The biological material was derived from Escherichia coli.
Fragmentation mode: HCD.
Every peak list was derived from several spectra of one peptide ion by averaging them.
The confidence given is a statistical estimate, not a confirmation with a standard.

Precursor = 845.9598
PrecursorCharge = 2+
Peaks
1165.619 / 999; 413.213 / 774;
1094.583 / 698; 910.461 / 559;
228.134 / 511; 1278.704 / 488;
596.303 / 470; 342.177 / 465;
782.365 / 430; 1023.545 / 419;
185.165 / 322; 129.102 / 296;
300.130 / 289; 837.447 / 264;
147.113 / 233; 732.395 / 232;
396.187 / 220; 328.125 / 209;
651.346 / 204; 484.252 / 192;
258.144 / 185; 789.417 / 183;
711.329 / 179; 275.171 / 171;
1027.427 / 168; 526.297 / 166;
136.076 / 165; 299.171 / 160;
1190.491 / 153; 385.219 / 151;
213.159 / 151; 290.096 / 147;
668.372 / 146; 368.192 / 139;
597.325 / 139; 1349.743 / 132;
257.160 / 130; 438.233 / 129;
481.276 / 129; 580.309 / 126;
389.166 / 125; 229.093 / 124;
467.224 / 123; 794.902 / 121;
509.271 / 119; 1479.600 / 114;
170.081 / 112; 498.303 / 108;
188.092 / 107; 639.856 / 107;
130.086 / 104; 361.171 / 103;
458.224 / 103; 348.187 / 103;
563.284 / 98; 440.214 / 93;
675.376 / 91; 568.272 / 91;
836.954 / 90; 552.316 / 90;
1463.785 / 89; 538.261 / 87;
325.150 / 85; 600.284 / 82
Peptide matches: {"LNNALAAIKADGTYQK": "99%"}
Chemical formula: C74H123N21O24; Monoisotopic mass: 1689.9050 Da; Cleavages seen: 14 of 15; Protein: ABC transporter arginine-binding protein 1 (artJ, P30860); Protein positions: 220-235; Species: Escherichia coli; Residues whose order the peaks leave open: G12-T13
Peak labels:
129.102	y(1)-H2O
130.086	y(1)-NH3
136.076	Imm-Y
147.113	y(1)
228.134	b(2)
229.093	internal NN
257.160	y(2)-H2O
258.144	y(2)-NH3
275.171	y(2)
299.171	internal NAL
300.130	internal NNA
325.150	b(3)-NH3
342.177	b(3)
385.219	a(4)
396.187	b(4)-NH3
413.213	b(4)
438.233	y(3)
498.303	a(5)
509.271	b(5)-NH3
526.297	b(5)
580.309	b(6)-NH3
596.303	y(5)
639.856	y(12)²⁺
651.346	b(7)-NH3
668.372	b(7)
675.376	y(13)²⁺
711.329	y(6)
732.395	y(14)²⁺
782.365	y(7)
789.417	y(15)²⁺
836.954	p-H2O²⁺
837.447	p-NH3²⁺
910.461	y(8)
1023.545	y(9)
1094.583	y(10)
1165.619	y(11)
1278.704	y(12)
1349.743	y(13)
1463.785	y(14)